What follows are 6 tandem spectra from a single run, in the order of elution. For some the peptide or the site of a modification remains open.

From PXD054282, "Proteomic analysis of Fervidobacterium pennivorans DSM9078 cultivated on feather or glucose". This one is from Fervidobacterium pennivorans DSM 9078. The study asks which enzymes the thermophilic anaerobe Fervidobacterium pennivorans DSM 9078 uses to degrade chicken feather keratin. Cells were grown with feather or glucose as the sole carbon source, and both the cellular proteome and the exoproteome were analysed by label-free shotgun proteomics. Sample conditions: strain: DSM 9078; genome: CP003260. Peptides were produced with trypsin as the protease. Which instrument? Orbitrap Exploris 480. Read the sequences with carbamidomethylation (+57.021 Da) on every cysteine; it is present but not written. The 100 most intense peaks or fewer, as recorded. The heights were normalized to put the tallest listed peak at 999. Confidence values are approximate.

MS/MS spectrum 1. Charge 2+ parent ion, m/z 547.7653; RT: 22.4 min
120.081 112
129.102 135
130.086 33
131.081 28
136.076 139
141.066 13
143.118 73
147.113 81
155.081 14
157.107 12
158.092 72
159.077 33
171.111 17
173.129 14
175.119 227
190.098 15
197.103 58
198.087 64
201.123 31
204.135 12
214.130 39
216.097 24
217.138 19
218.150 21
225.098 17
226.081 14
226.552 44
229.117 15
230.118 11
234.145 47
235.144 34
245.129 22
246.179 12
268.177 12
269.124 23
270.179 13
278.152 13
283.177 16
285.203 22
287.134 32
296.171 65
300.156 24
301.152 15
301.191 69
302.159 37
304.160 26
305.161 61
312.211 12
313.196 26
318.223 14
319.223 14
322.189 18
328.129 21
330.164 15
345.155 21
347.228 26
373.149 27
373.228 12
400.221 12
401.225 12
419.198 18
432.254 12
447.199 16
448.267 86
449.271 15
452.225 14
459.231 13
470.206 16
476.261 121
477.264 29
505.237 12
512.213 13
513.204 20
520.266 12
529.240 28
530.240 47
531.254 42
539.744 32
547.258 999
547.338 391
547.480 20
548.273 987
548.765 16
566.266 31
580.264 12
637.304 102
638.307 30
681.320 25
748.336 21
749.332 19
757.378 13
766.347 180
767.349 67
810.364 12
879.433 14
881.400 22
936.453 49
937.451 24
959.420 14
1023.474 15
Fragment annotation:
* 175.119 = y1+
* 452.225 = y3+
* 566.266 = y4+
* 637.304 = y5+
* 766.347 = y6+
* 879.433 = y7+
* 936.453 = y8+
* 159.077 = b2+
* 216.097 = b3+
* 157.107 = y1-H2O+
* 158.092 = y1-NH3+
* 748.336 = y6-H2O+
* 141.066 = b2-H2O+
* 198.087 = b3-H2O+
* 131.081 = a2+
* 300.156 = int. GIE
* 136.076 = immonium Y
* 638.307 = y5+ M+1
* 767.349 = y6+ M+1
* 937.451 = y8+ M+1
Best hit: ASGIEANYNR
Confidence: secure

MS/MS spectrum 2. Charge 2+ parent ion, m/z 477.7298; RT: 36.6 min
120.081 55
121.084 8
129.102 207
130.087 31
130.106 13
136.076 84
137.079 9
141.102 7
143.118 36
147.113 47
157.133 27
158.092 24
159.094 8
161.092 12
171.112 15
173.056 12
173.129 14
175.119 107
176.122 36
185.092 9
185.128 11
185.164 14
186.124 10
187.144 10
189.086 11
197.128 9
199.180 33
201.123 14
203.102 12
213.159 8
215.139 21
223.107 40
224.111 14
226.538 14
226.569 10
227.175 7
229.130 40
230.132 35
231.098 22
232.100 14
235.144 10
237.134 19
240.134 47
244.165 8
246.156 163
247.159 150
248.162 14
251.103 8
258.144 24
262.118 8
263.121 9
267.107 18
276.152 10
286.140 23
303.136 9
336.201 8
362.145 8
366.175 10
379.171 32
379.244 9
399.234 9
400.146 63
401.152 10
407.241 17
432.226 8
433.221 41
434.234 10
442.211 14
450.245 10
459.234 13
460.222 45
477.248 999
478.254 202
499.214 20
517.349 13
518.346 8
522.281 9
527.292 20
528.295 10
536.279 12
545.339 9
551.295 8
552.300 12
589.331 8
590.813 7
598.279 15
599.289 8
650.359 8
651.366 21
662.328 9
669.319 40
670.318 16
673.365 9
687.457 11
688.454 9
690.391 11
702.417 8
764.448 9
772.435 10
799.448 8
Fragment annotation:
* 400.146 = y3+
* 499.214 = y4+
* 598.279 = y5+
* 669.319 = y6+
* 173.056 = b2+
* 286.140 = b3+
* 258.144 = a3+
* 401.152 = y3+ M+1
* 670.318 = y6+ M+1
Best hit: DGIAVVHED
Confidence: favoured

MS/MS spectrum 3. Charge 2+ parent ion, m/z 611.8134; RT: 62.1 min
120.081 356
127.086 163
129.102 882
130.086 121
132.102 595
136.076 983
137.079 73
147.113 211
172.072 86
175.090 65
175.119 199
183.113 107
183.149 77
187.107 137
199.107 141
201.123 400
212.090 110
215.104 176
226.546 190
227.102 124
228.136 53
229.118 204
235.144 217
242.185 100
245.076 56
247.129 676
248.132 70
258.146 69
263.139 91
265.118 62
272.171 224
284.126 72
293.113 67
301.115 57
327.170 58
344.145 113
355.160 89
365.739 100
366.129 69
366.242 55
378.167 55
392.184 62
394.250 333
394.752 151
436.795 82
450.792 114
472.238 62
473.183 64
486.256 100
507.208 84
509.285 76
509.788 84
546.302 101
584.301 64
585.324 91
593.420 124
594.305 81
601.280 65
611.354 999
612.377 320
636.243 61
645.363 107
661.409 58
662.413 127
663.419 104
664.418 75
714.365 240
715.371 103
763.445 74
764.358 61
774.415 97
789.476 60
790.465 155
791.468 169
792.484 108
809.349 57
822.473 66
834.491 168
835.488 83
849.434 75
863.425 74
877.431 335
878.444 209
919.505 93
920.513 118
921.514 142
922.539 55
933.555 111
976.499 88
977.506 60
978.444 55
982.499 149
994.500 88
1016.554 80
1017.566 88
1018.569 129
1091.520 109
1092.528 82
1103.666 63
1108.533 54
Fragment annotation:
* 132.102 = y1+
* 247.129 = y2+
* 242.185 = b2+
* 486.256 = b4+
* 585.324 = b5+
* 714.365 = b6+
* 877.431 = b7+
* 976.499 = b8+
* 1091.520 = b9+
* 229.118 = y2-H2O+
* 849.434 = a7+
* 344.145 = int. EDV
* 378.167 = int. YVD
* 392.184 = int. VEY
* 472.238 = int. KEDV
* 507.208 = int. DVEY
* 136.076 = immonium Y
* 137.079 = immonium Y M+1
* 248.132 = y2+ M+1
* 715.371 = b6+ M+1
* 977.506 = b8+ M+1
* 1092.528 = b9+ M+1
Best hit: IKEDVEYVDL
Confidence: secure

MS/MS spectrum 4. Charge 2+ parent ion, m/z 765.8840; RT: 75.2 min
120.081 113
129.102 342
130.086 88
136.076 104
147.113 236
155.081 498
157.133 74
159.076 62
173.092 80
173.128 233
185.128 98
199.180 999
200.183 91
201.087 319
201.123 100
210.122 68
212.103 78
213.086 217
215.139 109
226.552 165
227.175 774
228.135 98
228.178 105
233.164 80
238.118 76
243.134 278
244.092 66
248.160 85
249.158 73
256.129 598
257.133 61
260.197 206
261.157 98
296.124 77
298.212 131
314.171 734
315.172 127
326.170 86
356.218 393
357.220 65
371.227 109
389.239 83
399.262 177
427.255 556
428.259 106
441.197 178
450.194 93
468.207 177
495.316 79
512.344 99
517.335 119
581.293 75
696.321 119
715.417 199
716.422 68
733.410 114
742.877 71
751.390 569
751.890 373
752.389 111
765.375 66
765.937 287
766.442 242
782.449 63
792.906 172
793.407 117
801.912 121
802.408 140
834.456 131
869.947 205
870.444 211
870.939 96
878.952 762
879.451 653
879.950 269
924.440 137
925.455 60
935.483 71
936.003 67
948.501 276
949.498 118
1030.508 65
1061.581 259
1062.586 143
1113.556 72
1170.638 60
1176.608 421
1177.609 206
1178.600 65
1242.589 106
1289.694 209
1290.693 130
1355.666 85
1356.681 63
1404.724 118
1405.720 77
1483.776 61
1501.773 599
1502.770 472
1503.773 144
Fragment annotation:
* 147.113 = y1+
* 261.157 = y2+
* 715.417 = y6+
* 201.123 = b2+
* 129.102 = y1-H2O+
* 130.086 = y1-NH3+
* 173.128 = a2+
* 716.422 = y6+ M+1
Best hit: TVNEEGWPMLINK
Confidence: uncertain

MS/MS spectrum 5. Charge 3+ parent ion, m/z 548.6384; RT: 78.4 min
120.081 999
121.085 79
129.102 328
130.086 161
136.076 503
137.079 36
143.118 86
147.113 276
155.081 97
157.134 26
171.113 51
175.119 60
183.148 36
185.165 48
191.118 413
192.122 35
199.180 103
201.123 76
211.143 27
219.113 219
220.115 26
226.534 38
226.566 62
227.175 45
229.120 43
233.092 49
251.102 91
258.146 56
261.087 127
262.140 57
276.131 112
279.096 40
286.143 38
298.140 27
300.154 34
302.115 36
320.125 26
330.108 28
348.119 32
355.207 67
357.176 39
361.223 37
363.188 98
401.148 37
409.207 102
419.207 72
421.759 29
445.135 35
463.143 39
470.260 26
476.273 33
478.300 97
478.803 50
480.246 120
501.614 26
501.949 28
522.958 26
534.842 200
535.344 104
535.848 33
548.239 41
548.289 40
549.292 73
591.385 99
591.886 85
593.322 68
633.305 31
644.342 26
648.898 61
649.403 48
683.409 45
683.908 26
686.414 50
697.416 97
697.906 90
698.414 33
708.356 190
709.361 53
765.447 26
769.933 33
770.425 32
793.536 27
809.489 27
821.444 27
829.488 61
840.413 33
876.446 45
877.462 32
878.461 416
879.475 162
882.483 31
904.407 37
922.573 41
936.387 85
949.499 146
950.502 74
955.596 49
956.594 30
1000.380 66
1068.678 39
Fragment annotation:
* 147.113 = y1+
* 363.188 = y3+
* 476.273 = y4+
* 686.414 = y6+
* 421.759 = y7++
* 955.596 = y8+
* 478.300 = y8++
* 1068.678 = y9+
* 534.842 = y9++
* 591.385 = y10++
* 648.898 = y11++
* 683.409 = y12++
* 279.096 = b2+
* 348.119 = b3+
* 463.143 = b4+
* 129.102 = y1-H2O+
* 130.086 = y1-NH3+
* 258.146 = y2-H2O+
* 261.087 = b2-H2O+
* 330.108 = b3-H2O+
* 445.135 = b4-H2O+
* 251.102 = a2+
* 320.125 = a3+
* 298.140 = int. S[-18.0106]DI
* 136.076 = immonium Y
* 137.079 = immonium Y M+1
* 478.803 = y8++ M+1
* 535.344 = y9++ M+1
* 535.848 = y9++ M+2
* 591.886 = y10++ M+1
* 649.403 = y11++ M+1
* 683.908 = y12++ M+1
* 956.594 = y8+ M+1
Best hit: DYS[-18.0106]DIIIRPIISEK
Confidence: favoured
Next best: D[-18.0106]YSDIIIRPIISEK [outside chance]

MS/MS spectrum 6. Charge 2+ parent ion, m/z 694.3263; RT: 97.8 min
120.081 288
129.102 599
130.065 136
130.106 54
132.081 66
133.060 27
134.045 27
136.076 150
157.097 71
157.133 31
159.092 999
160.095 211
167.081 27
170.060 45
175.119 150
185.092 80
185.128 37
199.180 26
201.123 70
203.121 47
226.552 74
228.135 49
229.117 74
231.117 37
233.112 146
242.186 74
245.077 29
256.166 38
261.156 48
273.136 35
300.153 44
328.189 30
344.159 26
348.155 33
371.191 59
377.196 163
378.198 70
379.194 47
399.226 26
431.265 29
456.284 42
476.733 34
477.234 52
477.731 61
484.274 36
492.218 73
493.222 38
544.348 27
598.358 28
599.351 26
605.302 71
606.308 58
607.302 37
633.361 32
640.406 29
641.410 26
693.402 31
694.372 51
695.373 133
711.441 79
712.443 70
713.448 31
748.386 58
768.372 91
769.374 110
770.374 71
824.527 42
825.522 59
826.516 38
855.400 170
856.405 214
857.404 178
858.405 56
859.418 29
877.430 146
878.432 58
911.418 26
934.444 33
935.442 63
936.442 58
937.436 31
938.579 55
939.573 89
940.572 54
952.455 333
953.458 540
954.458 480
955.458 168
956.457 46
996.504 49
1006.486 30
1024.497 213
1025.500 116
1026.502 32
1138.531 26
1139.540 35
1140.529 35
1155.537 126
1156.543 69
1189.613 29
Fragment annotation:
* 134.045 = y1+
* 233.112 = y2+
* 633.361 = b5+
* 748.386 = b6+
* 877.430 = b7+
* 1024.497 = b8+
* 1155.537 = b9+
* 1006.486 = b8-H2O+
* 379.194 = a3+
* 996.504 = a8+
* 120.081 = immonium F
* 136.076 = immonium Y
* 878.432 = b7+ M+1
* 1025.500 = b8+ M+1
* 1026.502 = b8+ M+2
* 1156.543 = b9+ M+1
Best hit: KYDLLDEFMVD
Confidence: probable